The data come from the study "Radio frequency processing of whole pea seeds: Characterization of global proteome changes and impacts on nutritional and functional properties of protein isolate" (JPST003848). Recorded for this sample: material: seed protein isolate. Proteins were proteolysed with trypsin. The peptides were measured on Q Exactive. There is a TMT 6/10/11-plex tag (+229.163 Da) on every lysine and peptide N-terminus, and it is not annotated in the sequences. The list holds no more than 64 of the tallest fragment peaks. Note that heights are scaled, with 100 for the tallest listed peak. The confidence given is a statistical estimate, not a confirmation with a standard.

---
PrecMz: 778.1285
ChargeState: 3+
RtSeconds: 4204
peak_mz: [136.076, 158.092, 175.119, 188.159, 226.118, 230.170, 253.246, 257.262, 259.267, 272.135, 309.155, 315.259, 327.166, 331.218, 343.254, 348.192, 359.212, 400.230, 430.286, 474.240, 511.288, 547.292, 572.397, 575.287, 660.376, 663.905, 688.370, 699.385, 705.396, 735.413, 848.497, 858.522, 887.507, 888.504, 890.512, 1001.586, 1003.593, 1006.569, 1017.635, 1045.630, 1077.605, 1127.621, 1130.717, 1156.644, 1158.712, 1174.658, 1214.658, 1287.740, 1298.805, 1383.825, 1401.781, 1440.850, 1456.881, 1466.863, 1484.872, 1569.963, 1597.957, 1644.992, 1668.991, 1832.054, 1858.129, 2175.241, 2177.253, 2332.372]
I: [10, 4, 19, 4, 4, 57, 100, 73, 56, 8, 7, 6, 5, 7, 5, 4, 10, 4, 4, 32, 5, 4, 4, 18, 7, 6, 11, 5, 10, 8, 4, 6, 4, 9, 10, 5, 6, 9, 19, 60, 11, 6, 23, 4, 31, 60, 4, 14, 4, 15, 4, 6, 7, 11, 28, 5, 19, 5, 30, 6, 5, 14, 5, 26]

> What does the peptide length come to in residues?
17 residues in total.

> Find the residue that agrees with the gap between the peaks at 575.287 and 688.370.
It works out to 113.083, which fits leucine or isoleucine (L/I) (residue mass 113.084).

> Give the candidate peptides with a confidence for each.
EDTIKLPAGTIAYLVNR
Estimated probability: 99%
Runners-up: none

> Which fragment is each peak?
175.119 y1; 735.413 y6; 848.497 y7; 1006.569 y9; 1077.605 y10; 1174.658 y11; 1287.740 y12; 1644.992 y13; 359.212 b1; 474.240 b2; 575.287 b3; 688.370 b4; 1045.630 b5; 1158.712 b6; 663.905 b8(2+); 1383.825 b9; 1484.872 b10; 1597.957 b11; 1668.991 b12; 1832.054 b13; 158.092 y1-17; 272.135 y2-17; 1156.644 y11-18; 1466.863 b10-18; 331.218 a1; 547.292 a3; 660.376 a4; 1017.635 a5; 1130.717 a6; 1456.881 a10; 1569.963 a11; 2332.372 precursor; 226.118 int(PAG); 327.166 int(PAGT); 348.192 int(IAY); 511.288 int(PAGTIA); 572.397 int(TIK); 136.076 immonium Y; 230.170 intact tag

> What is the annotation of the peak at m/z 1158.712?
The peak at m/z 1158.712 comes from b6, that is, the first 6 residues (EDTIKL), charge 1+.